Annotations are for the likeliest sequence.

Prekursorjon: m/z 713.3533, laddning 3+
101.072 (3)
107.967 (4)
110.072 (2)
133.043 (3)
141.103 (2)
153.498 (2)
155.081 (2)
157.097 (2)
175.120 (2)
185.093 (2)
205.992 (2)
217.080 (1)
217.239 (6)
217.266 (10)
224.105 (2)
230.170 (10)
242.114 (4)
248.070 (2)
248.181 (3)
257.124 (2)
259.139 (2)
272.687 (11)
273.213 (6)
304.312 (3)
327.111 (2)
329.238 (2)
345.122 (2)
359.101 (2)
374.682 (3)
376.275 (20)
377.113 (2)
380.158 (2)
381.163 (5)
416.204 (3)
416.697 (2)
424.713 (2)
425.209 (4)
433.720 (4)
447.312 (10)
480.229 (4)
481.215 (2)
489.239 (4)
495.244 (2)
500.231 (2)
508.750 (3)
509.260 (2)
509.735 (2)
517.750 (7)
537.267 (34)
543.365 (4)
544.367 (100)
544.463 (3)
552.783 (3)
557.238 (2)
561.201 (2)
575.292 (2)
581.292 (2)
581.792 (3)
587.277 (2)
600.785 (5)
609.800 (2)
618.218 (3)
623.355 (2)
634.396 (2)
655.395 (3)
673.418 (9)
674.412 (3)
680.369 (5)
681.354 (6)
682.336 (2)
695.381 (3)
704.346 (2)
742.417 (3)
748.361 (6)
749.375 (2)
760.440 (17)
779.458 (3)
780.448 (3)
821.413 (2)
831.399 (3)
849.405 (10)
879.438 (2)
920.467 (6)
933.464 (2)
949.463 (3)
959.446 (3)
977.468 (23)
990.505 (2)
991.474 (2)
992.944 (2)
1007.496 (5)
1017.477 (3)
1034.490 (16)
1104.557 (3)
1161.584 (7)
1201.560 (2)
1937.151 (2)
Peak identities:
376.275 y1
447.312 y2
544.367 y3
272.687 y3++
673.418 y4
760.440 y5
920.467 y6
1007.496 y7
1104.557 y8
552.783 y8++
1161.584 y9
581.292 y9++
879.438 y14++
381.163 b1
537.267 b2
748.361 b4
374.682 b4++
849.405 b5
425.209 b5++
977.468 b6
489.239 b6++
1034.490 b7
517.750 b7++
609.800 b9++
655.395 y4-H2O
742.417 y5-H2O
495.244 y7-H2O++
831.399 b5-H2O
416.204 b5-H2O++
416.697 b5-NH3++
959.446 b6-H2O
480.229 b6-H2O++
1017.477 b7-NH3
508.750 b7-H2O++
1201.560 b9-NH3
600.785 b9-H2O++
821.413 a5
155.081 GP internal
157.097 PS-CO internal
185.093 PS internal
217.080 SE internal
224.105 GPS-H2O internal
242.114 GPS internal
248.070 SC(+57.02) internal
327.111 PSC(+57.02)-H2O internal
345.122 PSC(+57.02) internal
359.101 C(+57.02)SE-H2O internal
377.113 C(+57.02)SE internal
561.201 PSC(+57.02)SE internal
101.072 immonium Q
133.043 immonium C(cam)
230.170 whole tag
581.792 y9++ iso1
Interpretation: (+229.16)-C(+47.98)RPNTQGPSC(+57.02)SEPAK(+229.16)
Posterior probability: 90%
Other candidates: -
Modifications: a TMT 6/10/11-plex tag on the N-terminus, trioxidation on C1, carbamidomethylation on C10 and a TMT 6/10/11-plex tag on K15
Elemental formula: C80[13C]8H146N24[15N]2O31S2
Calculated mass: 2137.0298 Da
Explained intensity: 76%
Bond coverage: 13 of 14
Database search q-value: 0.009
From protein: Laminin subunit alpha-5 (Lama5, F1MAN8)
Protein positions: 854-868
Taxon: Rattus norvegicus
Observed mass: 2137.038 Da

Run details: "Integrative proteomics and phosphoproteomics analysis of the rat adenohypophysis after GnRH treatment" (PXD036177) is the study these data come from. The sample was taken from Rattus norvegicus. Experimental condition: material: adenohypophysis; multiplexed conditions: negative control and GnRH (gonadorelin) treated. The protease used was trypsin. Spectra from Q Exactive HF, fragmentation method HCD.